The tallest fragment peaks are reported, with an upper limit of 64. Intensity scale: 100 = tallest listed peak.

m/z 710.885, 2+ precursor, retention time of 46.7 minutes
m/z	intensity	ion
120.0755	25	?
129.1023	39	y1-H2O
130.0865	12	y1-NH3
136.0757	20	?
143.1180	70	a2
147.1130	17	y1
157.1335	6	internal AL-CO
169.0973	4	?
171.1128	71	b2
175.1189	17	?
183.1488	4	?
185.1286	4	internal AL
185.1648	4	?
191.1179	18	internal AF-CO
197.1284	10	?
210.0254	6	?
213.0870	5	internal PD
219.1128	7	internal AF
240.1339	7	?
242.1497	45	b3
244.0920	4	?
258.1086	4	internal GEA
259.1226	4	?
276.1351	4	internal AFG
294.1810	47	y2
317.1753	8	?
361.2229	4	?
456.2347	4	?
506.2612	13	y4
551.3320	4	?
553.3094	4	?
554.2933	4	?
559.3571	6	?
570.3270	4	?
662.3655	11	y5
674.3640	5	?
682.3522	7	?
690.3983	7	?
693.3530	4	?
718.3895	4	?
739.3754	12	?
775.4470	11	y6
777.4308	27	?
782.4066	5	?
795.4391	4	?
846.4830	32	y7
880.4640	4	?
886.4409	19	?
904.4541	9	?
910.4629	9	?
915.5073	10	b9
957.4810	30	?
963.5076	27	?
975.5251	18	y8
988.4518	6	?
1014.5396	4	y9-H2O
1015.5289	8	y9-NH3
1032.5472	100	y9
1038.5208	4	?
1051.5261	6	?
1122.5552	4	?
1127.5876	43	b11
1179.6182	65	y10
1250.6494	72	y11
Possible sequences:
* AVAFGEALRPDFK (99%)
Calculated mass: 1419.7510 Da
Intensity explained: 68%
Bond coverage: 10 of 12
Neutral mass: 1419.755 Da
Stretches of unproven order: A1-V2, P10-D11

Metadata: The proteins had been digested by trypsin. The mass spectrometer used for acquisition was Q Exactive.